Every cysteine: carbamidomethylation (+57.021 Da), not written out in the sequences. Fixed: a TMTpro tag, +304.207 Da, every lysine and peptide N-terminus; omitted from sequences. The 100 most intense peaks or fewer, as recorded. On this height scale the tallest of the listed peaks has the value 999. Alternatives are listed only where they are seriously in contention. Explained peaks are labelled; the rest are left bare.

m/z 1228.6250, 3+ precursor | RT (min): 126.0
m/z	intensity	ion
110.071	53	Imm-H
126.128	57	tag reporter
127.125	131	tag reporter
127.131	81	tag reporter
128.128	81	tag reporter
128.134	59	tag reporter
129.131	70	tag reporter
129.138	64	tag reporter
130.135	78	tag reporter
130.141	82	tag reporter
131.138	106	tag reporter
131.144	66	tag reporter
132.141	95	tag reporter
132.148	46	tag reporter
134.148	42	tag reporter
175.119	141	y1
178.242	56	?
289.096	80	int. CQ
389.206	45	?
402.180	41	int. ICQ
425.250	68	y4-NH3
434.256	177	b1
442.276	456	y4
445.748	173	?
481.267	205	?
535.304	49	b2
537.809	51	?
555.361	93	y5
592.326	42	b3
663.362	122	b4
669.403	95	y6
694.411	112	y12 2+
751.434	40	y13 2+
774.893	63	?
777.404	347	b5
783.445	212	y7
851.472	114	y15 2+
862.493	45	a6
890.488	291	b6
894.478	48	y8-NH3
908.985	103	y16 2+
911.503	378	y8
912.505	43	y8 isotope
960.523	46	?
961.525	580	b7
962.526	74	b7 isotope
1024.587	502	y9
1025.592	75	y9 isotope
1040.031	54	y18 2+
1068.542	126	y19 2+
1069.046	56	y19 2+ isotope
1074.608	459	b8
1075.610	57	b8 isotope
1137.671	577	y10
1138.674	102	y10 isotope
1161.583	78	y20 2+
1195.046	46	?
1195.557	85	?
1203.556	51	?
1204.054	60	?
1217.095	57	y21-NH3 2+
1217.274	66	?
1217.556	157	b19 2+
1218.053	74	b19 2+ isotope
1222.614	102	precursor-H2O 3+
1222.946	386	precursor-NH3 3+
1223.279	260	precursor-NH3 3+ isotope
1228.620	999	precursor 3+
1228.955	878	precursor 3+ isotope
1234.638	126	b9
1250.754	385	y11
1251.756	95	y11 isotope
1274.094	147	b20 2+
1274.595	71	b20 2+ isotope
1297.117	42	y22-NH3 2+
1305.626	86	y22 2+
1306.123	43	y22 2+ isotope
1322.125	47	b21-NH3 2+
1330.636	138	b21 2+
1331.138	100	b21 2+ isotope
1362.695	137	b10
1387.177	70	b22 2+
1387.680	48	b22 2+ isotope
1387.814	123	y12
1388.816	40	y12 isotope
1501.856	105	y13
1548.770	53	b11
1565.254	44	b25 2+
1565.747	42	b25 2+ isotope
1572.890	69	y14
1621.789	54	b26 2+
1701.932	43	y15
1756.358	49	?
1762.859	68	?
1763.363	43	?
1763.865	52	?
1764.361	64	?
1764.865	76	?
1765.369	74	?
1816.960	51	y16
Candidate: ETGANLAICQWGFDDEANHLLLQNNLPAVR - 99%
PTMs: only the fixed ones
Chemical formula: C155[13C]7H252N44[15N]2O50S
Calculated mass: 3682.8487 Da
Error: +1.2 ppm
Share of listed intensity explained: 90%
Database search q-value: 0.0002
Order not fixed by the main ion series: F13-D14, P27-V29

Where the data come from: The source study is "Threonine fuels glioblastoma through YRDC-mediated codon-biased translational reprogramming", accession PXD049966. This sample is of Homo sapiens origin. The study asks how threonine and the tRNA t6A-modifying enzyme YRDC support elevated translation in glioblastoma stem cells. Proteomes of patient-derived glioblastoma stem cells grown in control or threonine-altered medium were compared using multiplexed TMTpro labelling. Experimental condition: strain: GSC456; material: glioblastoma stem cells; health: glioblastoma; fraction: 04. Protease: trypsin. Spectra were recorded on Orbitrap Fusion Lumos using HCD fragmentation.